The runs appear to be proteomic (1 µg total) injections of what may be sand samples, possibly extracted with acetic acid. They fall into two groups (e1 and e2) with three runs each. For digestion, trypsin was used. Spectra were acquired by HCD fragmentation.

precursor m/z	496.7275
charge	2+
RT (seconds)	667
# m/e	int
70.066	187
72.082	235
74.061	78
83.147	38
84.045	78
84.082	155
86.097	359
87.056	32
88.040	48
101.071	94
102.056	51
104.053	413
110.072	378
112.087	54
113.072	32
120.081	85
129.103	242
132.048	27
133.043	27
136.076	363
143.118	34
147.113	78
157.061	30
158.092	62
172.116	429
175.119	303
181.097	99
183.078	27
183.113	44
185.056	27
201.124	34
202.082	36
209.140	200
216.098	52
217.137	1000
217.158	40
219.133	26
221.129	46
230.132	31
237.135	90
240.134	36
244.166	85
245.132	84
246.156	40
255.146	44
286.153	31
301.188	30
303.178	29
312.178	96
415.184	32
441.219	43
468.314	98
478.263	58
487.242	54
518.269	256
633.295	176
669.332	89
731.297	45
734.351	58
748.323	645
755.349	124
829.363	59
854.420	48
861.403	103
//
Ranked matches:
1. MIDDSQAGR - confident
Mods: none; Chemical formula: C38H65N13O16S; Calculated monoisotopic mass: 991.4393 Da; Matched intensity: 48%; Bonds covered: 6 of 8; Precursor neutral mass: 991.440 Da
Interpreted peaks: 84.045 = Q-NH3 immonium, 86.097 = L/I immonium, 88.040 = D immonium, 101.071 = Q immonium, 104.053 = M immonium, 112.087 = R-NH3 immonium, 158.092 = y1-NH3, 175.119 = y1, 216.098 = SQ internal, 217.137 = a2, 245.132 = b2, 286.153 = y3-NH3, 303.178 = y3, 518.269 = y5, 633.295 = y6, 731.297 = y7-NH3, 748.323 = y7, 861.403 = y8